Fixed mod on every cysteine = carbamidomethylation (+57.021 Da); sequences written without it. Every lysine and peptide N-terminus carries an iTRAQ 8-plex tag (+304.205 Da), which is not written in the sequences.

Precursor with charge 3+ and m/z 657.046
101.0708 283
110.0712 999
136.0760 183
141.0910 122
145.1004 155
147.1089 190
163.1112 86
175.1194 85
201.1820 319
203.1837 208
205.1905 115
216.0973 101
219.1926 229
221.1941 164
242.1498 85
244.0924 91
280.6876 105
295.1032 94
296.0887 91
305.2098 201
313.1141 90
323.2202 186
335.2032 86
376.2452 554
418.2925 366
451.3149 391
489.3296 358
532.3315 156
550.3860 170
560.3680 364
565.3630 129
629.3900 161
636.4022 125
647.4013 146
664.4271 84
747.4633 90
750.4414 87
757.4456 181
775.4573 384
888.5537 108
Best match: IFANNADQQLVK
ID confidence: firm, 99%
Neutral mass: 1968.116 Da
Order not fixed by the main ion series: N5-L10
Fragment ions: 101.0708 -> immonium Q; 305.2098 -> cleaved tag; 418.2925 -> b1+; 451.3149 -> y1+; 550.3860 -> y2+; 565.3630 -> b2+; 636.4022 -> b3+; 750.4414 -> b4+

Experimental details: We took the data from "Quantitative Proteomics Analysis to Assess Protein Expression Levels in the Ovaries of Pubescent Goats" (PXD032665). Sample source (organism): Capra hircus. Experimental condition: strain: Anhui white goat; material: ovary; itraq mix: prepubertal and pubertal ovaries. Digestion of the proteins employed trypsin. Instrument | Q Exactive HF.